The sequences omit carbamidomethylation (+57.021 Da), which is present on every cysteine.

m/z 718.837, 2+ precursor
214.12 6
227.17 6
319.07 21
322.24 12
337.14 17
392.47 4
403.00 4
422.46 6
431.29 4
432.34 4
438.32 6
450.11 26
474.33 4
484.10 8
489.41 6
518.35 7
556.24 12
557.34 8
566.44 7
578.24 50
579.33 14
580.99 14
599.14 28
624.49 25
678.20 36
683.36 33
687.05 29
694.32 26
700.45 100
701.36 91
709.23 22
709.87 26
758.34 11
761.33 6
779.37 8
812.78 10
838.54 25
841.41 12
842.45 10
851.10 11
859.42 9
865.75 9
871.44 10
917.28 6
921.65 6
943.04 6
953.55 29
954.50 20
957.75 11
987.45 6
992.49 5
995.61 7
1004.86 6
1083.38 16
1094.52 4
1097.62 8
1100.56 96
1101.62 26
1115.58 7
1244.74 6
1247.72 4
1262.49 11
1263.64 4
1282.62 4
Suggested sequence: [Acetyl]-FM[Oxidation]FDLFQQFR (80%)
Precursor neutral mass: 1435.659 Da
Marked peaks:
| m/z | ion |
|---|---|
| 319.07 | b2-H2O |
| 322.24 | y2 |
| 337.14 | b2 |
| 450.11 | y3 |
| 484.10 | b3 |
| 578.24 | y4 |
| 579.33 | y4 isotope |
| 599.14 | b4 |
| 624.49 | y9²⁺ |
| 694.32 | b5-H2O |
| 709.87 | precursor-H2O²⁺ |
| 838.54 | y6 |
| 841.41 | b6-H2O |
| 859.42 | b6 |
| 953.55 | y7 |
| 954.50 | y7 isotope |
| 987.45 | b7 |
| 1097.62 | b8-H2O |
| 1100.56 | y8 |
| 1101.62 | y8 isotope |
| 1115.58 | b8 |
| 1244.74 | b9-H2O |
| 1247.72 | y9 |
| 1262.49 | b9 |
| 1263.64 | b9 isotope |

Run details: Digestion was done with trypsin. Acquisition was done on LTQ Orbitrap Velos. The fragment scans are low resolution (about ±0.5 m/z).